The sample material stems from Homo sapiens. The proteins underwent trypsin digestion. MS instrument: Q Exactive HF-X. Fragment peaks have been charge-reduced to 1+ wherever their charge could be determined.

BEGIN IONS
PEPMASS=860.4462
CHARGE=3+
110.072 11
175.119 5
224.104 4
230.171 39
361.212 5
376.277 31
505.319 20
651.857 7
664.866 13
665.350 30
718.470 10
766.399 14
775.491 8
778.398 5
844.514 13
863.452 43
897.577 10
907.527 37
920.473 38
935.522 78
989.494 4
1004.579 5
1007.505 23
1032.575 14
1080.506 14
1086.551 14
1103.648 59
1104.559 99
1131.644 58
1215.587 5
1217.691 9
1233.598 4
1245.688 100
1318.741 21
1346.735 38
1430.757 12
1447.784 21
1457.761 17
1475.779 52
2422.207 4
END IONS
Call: [TMT6plex]-MK[TMT6plex]GC[Carbamidomethyl]PVNTEPSGPTC[Carbamidomethyl]EK[TMT6plex] [0.99]
Modifications: a TMT 6/10/11-plex tag on the N-terminus, a TMT 6/10/11-plex tag on K2, carbamidomethylation on C4, carbamidomethylation on C15 and a TMT 6/10/11-plex tag on K17 | Formula: C100[13C]12H186N25[15N]3O34S3 | Precursor error: +0.2 ppm | Intensity explained: 91% | Species: Homo sapiens | Order not shown by the fragments: none
Labelled peaks:
m/z 230.171: cleaved tag
m/z 361.212: b1
m/z 376.277: y1
m/z 505.319: y2
m/z 664.866: b8-H2O 2+
m/z 665.350: y3
m/z 718.470: b2
m/z 766.399: y4
m/z 775.491: b3
m/z 863.452: y5
m/z 907.527: a4
m/z 920.473: y6
m/z 935.522: b4
m/z 989.494: y7-H2O
m/z 1004.579: a5
m/z 1007.505: y7
m/z 1032.575: b5
m/z 1086.551: y8-H2O
m/z 1103.648: a6
m/z 1104.559: y8
m/z 1131.644: b6
m/z 1215.587: y9-H2O
m/z 1217.691: a7
m/z 1233.598: y9
m/z 1245.688: b7
m/z 1318.741: a8
m/z 1346.735: b8
m/z 1447.784: a9
m/z 1457.761: b9-H2O
m/z 1475.779: b9